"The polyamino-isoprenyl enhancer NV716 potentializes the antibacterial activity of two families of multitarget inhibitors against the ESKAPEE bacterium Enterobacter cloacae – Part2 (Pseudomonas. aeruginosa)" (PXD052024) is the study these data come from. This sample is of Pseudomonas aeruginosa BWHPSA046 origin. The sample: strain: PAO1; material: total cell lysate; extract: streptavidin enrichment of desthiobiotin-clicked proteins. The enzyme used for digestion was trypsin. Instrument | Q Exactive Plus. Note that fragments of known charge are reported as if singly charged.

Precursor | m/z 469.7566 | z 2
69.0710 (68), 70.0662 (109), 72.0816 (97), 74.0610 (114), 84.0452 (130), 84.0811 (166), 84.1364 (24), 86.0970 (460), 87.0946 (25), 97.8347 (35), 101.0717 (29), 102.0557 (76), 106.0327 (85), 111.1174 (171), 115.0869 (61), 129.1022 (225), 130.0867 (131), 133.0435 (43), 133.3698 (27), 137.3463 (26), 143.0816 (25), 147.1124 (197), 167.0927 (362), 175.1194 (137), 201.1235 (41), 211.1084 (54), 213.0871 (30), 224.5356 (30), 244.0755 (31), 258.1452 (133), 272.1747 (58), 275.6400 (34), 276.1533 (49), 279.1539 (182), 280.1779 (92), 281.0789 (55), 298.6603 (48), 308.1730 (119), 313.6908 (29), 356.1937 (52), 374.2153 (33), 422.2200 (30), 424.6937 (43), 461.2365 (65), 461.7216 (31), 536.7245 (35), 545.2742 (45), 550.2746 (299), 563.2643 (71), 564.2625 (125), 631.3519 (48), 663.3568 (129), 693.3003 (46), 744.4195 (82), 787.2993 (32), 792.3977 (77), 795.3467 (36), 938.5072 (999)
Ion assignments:
y1 +K 147.1124
y2 +E 276.1533
y5 +NQL 631.3519
y6 +I 744.4195
b2 +H(+57.02)I 308.1730
b3 +N 422.2200
b4 +Q 550.2746
b4 2+ 275.6400
b5 +L 663.3568
b6 +E 792.3977
y1-H2O 129.1022
y1-NH3 130.0867
y2-H2O 258.1452
a1 167.0927
a2 280.1779
precursor-NH3 2+ 461.2365
precursor 938.5072
internal INQ 356.1937
imm E-H2O 84.0452
imm K-NH3 84.0811
imm L/I 86.0970
imm Q 101.0717
imm E 102.0557
Sequence: H(+57.02)INQLEK
Estimated confidence: 0.65
Alternative assignments: (+57.02)-HINQLEK (prob. 0.20)
The peaks do not settle the modification site.
Protein match: DNA-directed RNA polymerase subunit beta (rpoB, Q51561)
Location: 278-284
Neutral mass: 937.499 Da